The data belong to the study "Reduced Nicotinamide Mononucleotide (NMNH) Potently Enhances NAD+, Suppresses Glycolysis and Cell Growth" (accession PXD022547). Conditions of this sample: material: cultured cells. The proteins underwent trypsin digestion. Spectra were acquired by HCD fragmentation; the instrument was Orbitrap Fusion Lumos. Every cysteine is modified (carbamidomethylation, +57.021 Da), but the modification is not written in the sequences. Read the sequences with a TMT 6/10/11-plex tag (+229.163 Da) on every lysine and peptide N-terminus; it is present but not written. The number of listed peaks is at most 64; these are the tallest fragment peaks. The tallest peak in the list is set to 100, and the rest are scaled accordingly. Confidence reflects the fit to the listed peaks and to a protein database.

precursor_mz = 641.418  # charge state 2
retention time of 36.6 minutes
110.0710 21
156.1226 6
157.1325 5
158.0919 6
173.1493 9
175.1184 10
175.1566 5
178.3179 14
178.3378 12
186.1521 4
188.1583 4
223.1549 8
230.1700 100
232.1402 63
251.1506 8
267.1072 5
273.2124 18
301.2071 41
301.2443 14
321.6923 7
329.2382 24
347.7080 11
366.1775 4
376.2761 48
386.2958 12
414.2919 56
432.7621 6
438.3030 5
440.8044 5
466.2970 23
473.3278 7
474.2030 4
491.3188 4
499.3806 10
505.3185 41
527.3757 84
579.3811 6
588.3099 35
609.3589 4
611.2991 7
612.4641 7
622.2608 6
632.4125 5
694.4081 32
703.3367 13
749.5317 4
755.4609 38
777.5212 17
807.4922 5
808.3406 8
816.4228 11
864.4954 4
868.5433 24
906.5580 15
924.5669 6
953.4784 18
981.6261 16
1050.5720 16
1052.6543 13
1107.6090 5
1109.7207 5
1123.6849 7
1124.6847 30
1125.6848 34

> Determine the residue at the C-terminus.
Lysine, i.e. K.

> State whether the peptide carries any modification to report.
The answer is no.

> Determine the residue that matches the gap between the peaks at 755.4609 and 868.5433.
Gap of 113.0824 observed, consistent with residue mass 113.0841 for leucine or isoleucine (L/I).

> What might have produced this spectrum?
ALLIHEK
Estimated confidence: 0.85
Alternative assignments: -

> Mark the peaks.
110.07 -> imm H, 223.15 -> int(IH-CO), 230.17 -> cleaved tag, 251.15 -> int(IH), 267.11 -> int(HE), 273.21 -> a1, 301.21 -> b1, 376.28 -> y1, 386.30 -> a2, 414.29 -> b2, 491.32 -> y6 2+, 499.38 -> a3, 505.32 -> y2, 527.38 -> b3, 632.41 -> p-H2O 2+, 755.46 -> y4, 777.52 -> b5, 868.54 -> y5, 906.56 -> b6, 981.63 -> y6
Probably mixed in: VHIDIGADGR, 2+, precursor 641.36. Ions: 175.12 -> y1, 232.14 -> y2, 466.30 -> b2, 579.38 -> b3, 588.31 -> y6, 694.41 -> b4, 703.34 -> y7, 807.49 -> b5, 816.42 -> y8, 953.48 -> y9, 1050.57 -> b8